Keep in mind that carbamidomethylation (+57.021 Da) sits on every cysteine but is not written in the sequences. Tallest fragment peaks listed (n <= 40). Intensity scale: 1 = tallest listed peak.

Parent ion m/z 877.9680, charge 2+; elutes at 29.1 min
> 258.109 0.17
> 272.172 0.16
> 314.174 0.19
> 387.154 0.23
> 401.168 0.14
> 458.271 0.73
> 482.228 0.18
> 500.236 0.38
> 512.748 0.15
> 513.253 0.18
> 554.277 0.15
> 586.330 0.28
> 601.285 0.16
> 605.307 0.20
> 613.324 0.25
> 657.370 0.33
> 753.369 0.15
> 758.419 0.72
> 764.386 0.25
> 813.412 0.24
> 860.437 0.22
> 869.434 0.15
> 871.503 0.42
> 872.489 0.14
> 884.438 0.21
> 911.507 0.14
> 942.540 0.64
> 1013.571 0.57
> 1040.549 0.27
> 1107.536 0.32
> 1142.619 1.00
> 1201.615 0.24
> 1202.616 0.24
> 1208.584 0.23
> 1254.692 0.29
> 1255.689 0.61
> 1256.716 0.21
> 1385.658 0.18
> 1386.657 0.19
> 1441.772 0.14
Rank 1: IEAGEIEAALTAQPSVR, 0.99
PTMs: none; Monoisotopic mass: 1753.9210 Da; Precursor error: +0.2 ppm; Intensity explained: 62%; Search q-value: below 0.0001; Protein: Non-ribosomal peptide synthase (MXAN_4532, Q1D3S3); Protein's organism: Myxococcus xanthus; Neutral mass: 1753.921 Da
Peak identities: y4 458.271; y5 586.330; y6 657.370; y7 758.419; y8 871.503; y9 942.540; y10 1013.571; y11 1142.619; y12 1255.689; y14 1441.772; b3 314.174; b5 500.236; b6 613.324; b8 813.412; b9 884.438; b5-H2O 482.228; int EAG 258.109; int EAGE 387.154

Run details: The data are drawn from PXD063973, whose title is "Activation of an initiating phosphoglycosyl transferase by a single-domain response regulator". The sample material stems from Myxococcus xanthus DK 1622. Experimental condition: strain: DK1622 background; material: cells. Proteolysis: trypsin. Precursors were fragmented using HCD; instrument: Orbitrap Exploris 480.